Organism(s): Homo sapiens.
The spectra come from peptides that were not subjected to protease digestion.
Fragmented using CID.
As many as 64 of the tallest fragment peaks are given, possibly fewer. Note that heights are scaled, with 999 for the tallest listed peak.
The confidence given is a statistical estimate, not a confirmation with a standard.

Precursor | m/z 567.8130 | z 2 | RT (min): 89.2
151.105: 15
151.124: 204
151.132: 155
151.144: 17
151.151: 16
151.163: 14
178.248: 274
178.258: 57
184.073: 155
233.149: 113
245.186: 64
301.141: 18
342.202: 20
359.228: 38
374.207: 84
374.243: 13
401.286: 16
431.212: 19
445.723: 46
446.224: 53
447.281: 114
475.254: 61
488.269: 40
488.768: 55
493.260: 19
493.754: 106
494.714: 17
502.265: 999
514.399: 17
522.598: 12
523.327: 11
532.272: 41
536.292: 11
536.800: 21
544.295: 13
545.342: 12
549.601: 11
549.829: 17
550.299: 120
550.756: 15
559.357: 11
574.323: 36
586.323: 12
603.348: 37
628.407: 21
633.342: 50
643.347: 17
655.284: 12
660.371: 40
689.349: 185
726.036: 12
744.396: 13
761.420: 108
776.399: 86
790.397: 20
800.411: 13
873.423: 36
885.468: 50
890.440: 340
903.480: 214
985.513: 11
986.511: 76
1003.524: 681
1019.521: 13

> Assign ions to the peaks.
245.186 y2 +LL, 359.228 y3 +N, 603.348 y5 +PF, 660.371 y6 +G, 761.420 y7 +T, 374.207 b3 +IPY, 475.254 b4 +T, 532.272 b5 +G, 776.399 b7 +PF, 890.440 b8 +N, 1003.524 b9 +L, 342.202 y3-NH3, 586.323 y5-NH3, 643.347 y6-NH3, 744.396 y7-NH3, 985.513 b9-H2O

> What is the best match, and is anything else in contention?
* IPYTGPFNLL | 99%
Looks chimeric with: LLFEADTITL, charge 2, m/z 568.32; its peaks: 233.149 y2, 374.243 b3, 447.281 y4, 574.323 b5, 633.342 y6, 689.349 b6, 790.397 b7, 903.480 b8